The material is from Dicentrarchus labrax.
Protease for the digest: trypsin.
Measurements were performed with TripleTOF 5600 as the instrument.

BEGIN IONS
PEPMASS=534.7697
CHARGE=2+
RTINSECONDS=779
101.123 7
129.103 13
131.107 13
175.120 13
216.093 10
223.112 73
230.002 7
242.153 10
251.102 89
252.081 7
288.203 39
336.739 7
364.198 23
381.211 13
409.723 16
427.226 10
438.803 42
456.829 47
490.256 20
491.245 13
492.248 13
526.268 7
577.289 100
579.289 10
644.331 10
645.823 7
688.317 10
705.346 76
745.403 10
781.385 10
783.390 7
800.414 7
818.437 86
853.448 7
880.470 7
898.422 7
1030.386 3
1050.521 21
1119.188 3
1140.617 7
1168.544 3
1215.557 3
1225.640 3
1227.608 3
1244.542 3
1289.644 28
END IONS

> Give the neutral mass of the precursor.
Multiplying (m/z − 1.00728) by 2 gives a neutral mass of 1067.525 Da.

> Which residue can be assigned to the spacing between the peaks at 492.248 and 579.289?
The gap comes to 87.041. The residue that fits is serine (S), residue mass 87.032.

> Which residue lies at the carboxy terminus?
R, that is, arginine.

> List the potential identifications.
SYLQSSDLR
Match confidence: 99%

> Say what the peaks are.
577.289 [y5] | 251.102 [b2] | 818.437 [y7] | 705.346 [y6] | 288.203 [y2] | 490.256 [y4] | 409.723 [y7(2+)] | 175.120 [y1] | 491.245 [y8(2+)] | 492.248 [b4] | 579.289 [b5] | 688.317 [y6-NH3] | 800.414 [y7-H2O]

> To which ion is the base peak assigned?
m/z 577.289 = y5; the last 5 residues (SSDLR), charge 1+.

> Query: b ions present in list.
b2, b4 and b5.

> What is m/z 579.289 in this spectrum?
m/z 579.289 is b5: the first 5 residues (SYLQS), charge 1+.

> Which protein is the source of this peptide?
Nebulin (NEB, A0A8C4F3W3), residues 4920 to 4928.